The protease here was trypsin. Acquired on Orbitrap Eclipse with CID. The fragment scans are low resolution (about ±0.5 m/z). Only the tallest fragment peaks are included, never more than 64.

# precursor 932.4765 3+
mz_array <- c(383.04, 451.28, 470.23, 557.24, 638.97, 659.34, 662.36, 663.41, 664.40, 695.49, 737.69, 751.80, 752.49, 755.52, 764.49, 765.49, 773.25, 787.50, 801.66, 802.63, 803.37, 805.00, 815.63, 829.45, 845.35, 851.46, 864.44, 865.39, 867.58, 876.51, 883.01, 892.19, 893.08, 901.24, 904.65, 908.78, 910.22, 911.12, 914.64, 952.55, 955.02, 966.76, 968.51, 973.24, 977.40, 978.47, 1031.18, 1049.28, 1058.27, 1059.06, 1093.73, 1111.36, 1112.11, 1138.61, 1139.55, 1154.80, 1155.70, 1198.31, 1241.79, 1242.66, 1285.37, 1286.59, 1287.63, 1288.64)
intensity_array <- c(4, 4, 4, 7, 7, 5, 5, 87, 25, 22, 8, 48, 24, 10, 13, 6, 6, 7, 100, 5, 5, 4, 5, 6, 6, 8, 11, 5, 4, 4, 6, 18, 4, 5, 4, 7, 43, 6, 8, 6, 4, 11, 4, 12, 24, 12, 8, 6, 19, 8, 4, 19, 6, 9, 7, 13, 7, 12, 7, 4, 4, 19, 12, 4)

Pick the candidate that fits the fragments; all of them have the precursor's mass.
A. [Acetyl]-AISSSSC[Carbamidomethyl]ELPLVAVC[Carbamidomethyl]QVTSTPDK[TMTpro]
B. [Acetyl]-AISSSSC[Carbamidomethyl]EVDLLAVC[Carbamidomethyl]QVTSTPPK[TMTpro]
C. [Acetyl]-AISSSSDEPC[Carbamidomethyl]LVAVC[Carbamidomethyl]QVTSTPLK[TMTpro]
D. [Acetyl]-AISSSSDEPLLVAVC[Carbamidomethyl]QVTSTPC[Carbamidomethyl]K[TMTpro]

The answer is [Acetyl]-AISSSSC[Carbamidomethyl]ELPLVAVC[Carbamidomethyl]QVTSTPDK[TMTpro], option A.

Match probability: 99%
Peak identities:
| m/z | ion |
|---|---|
| 451.28 | y1 |
| 470.23 | b5-H2O |
| 557.24 | b6-H2O |
| 663.41 | y3 |
| 664.40 | y3 M+1 |
| 755.52 | y11^2 |
| 764.49 | y4 |
| 765.49 | y4 M+1 |
| 805.00 | y12^2 |
| 851.46 | y5 |
| 910.22 | y14^2 |
| 952.55 | y6 |
| 966.76 | y15^2 |
| 973.24 | b18^2 |
| 977.40 | b9 |
| 978.47 | b9 M+1 |
| 1031.18 | y16^2 |
| 1058.27 | b20-H2O^2 |
| 1111.36 | y17^2 |
| 1154.80 | y18^2 |
| 1198.31 | y19^2 |
| 1241.79 | y20^2 |
| 1285.37 | y21^2 |
| 1286.59 | b12 |
| 1287.63 | b12 M+1 |